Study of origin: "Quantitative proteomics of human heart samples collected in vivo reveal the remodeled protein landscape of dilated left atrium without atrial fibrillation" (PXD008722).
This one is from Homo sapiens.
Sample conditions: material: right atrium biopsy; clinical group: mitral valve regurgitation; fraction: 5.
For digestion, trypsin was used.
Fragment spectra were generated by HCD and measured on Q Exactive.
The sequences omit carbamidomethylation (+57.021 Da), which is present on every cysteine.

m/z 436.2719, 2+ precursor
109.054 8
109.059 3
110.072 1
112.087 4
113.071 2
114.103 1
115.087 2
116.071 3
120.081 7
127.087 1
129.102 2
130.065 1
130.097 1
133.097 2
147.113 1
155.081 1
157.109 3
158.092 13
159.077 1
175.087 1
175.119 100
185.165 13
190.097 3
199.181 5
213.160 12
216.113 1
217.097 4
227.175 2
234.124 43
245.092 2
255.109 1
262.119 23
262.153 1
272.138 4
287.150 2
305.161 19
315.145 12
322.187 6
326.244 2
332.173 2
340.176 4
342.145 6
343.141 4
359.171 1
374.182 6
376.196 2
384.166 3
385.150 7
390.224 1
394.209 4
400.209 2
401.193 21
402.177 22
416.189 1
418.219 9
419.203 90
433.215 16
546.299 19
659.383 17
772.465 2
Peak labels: 175.119 [y1], 376.196 [y4], 433.215 [y5], 546.299 [y6], 659.383 [y7], 772.465 [y8], 213.160 [b2], 326.244 [b3], 157.109 [y1-H2O], 158.092 [y1-NH3], 272.138 [y3-NH3], 359.171 [y4-NH3], 416.189 [y5-NH3], 185.165 [a2], 112.087 [R-NH3 immonium]
Best candidate: VLIIGSGGR, 99%
PTMs: none | Monoisotopic mass: 870.5287 Da | Intensity explained: 38% | Backbone bonds with an ion: 6 of 8 | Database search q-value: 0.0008 | Protein: Trifunctional purine biosynthetic protein adenosine-3 (GART, P22102) | Precursor neutral mass: 870.529 Da